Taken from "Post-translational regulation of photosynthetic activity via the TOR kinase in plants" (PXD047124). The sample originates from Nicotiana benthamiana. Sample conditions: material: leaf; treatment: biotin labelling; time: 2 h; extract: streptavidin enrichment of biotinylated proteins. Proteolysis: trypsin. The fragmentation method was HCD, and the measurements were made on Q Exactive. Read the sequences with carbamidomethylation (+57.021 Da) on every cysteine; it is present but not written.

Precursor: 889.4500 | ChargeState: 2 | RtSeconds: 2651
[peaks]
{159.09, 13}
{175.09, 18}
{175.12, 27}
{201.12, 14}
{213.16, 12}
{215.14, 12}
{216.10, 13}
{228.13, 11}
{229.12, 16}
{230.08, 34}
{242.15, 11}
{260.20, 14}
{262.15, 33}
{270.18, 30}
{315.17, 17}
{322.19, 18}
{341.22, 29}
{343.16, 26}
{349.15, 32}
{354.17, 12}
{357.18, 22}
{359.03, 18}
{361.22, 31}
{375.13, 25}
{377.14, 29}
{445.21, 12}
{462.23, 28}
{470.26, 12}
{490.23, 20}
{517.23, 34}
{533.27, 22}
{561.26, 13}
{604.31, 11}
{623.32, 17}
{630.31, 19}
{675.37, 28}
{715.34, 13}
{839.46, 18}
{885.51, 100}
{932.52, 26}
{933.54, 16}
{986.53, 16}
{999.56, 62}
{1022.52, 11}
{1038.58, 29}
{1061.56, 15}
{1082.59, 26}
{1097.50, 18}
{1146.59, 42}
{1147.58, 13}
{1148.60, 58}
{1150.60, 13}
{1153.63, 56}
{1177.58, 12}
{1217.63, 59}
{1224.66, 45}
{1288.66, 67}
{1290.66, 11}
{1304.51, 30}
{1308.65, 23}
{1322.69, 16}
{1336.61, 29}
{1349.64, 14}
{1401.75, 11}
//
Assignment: N[+0.9840]GGFLAAM[+15.9949]NPLNTVVSR (confident, 98%)
Calculated monoisotopic mass: 1776.8829 Da | Precursor mass error: +1.4 ppm | Explained intensity: 50% | Bond coverage: 11 of 16 | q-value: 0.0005 | Stretches of unproven order: N1-G3, P10-L11, N12-V14
Peak labels: y1 175.12, b3 230.08, y2 262.15, NTV internal 315.17, a4 349.15, y3 361.22, b4 377.14, a5 462.23, b5 490.23, a6 533.27, b6 561.26, y6 675.37, b8-CH4SO 715.34, y8 885.51, y9 999.56, y10-CH4SO 1082.59, y10 1146.59, y11-CH4SO 1153.63, y11 1217.63, y12-CH4SO 1224.66, y12 1288.66, y13 1401.75